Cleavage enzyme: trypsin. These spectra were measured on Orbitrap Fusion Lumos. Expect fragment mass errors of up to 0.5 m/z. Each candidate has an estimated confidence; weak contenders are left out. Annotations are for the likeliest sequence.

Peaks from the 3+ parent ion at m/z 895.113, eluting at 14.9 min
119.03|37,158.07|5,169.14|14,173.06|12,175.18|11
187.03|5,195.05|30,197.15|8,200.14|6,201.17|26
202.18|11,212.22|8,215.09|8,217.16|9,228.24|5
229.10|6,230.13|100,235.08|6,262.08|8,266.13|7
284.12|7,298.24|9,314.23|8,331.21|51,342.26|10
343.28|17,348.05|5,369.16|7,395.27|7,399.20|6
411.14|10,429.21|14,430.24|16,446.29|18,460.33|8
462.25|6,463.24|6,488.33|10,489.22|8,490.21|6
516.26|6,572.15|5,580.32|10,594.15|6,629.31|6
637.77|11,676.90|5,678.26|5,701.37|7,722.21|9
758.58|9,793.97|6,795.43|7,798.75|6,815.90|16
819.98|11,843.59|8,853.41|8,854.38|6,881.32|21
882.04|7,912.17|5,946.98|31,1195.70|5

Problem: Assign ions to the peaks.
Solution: b2 230.13, y3 331.21, y16²⁺ 946.98, y15²⁺ 881.32, y4 446.29, b3 343.28, y14²⁺ 815.90, y4-NH3 429.21, y11²⁺ 637.77, y1 175.18, y3-NH3 314.23, b2-H2O 212.22, y9²⁺ 516.26, b6 678.26, y1-NH3 158.07

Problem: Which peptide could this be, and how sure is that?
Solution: TQLTSM[+15.9949]LMMNLESRPVIFEDVGR (98%)